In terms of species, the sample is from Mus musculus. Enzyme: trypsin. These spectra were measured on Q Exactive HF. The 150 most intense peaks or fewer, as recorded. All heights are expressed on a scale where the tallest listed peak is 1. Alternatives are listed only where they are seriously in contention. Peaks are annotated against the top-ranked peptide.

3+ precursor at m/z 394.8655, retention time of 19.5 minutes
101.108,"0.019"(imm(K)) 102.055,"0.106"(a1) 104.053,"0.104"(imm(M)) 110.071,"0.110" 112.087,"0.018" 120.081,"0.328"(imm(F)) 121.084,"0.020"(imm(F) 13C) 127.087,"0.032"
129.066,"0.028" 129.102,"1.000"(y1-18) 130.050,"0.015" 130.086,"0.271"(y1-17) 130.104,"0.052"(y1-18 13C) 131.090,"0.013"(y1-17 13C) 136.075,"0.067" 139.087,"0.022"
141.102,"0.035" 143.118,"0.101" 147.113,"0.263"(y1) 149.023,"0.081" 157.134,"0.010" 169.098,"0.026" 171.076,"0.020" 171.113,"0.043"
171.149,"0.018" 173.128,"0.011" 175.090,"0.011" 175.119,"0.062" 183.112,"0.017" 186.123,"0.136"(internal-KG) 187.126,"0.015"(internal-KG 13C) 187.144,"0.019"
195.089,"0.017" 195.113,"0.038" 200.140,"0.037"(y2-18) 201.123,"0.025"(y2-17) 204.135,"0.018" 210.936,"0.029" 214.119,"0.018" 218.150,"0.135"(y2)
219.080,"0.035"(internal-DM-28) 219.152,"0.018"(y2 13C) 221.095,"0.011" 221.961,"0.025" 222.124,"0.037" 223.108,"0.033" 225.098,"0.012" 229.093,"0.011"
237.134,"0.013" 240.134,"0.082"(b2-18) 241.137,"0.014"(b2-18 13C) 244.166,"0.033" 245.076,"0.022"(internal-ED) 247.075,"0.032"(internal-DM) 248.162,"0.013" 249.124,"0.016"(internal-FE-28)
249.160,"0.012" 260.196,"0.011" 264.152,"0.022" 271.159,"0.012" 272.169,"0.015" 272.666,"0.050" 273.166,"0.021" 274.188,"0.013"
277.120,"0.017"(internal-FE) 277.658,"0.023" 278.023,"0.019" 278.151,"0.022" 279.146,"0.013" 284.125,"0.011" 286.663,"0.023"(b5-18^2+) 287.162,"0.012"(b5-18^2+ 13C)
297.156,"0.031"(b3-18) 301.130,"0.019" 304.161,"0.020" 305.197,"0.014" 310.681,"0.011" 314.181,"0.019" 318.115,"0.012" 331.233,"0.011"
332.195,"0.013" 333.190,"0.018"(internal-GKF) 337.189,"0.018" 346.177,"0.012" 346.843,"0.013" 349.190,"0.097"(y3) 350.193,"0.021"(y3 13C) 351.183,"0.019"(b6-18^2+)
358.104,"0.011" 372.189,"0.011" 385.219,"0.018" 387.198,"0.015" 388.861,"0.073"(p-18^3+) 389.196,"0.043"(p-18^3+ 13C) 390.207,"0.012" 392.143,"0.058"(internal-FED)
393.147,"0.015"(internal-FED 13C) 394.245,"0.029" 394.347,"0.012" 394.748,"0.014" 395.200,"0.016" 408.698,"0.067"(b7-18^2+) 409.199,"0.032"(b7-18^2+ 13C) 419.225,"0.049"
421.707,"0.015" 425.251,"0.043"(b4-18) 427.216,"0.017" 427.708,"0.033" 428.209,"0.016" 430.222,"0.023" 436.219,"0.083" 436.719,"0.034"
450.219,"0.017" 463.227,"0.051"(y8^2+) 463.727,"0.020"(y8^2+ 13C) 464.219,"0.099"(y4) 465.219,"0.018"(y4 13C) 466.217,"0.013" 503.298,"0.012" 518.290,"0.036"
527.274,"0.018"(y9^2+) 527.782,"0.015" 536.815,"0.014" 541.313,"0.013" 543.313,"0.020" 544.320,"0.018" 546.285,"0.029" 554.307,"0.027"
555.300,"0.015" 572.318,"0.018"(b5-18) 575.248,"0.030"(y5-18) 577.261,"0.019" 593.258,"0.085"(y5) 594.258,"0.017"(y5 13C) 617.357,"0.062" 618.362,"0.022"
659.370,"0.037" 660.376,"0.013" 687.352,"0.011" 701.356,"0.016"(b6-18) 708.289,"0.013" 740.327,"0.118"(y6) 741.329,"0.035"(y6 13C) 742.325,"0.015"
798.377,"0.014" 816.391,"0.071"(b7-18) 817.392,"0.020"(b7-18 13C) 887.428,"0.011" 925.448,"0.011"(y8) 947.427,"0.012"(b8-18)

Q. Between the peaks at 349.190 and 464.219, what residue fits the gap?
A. The gap comes to 115.029. The residue that fits is aspartate (D), residue mass 115.027.

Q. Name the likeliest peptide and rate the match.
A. EKGKFEDMAK, probability 0.99